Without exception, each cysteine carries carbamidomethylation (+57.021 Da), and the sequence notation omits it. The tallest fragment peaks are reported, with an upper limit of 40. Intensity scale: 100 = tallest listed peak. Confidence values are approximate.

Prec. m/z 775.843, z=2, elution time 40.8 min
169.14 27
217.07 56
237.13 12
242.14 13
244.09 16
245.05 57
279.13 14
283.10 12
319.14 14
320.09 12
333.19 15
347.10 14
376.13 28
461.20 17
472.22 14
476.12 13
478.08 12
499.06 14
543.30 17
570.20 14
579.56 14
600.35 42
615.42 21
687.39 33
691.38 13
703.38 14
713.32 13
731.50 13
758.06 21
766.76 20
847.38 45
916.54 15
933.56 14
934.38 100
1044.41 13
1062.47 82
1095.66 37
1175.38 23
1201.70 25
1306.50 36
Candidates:
1. LMMLQSCSGPTCR(+10.01) (confident, 99%)
Backbone bonds with an ion: 8 of 12
Protein: N-acetylglucosamine-6-sulfatase (GNS, P15586)
Protein positions: 507-519
Organism: Homo sapiens
Precursor neutral mass: 1549.671 Da
Fragment ions:
a2	217.07
b2	245.05
b3	376.13
a4	461.20
y4	543.30
y5	600.35
y6	687.39
precursor-H2O²⁺	766.76
y7	847.38
b8-H2O	933.56
y8	934.38
y9-H2O	1044.41
y9	1062.47
y10	1175.38
y11	1306.50

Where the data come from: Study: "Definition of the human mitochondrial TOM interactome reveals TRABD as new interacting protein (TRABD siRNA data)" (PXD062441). Species sampled: Homo sapiens. The proteins were cleaved with trypsin. Acquired on Orbitrap Ascend with HCD. Low-resolution MS/MS; allow 0.5 m/z on fragment masses.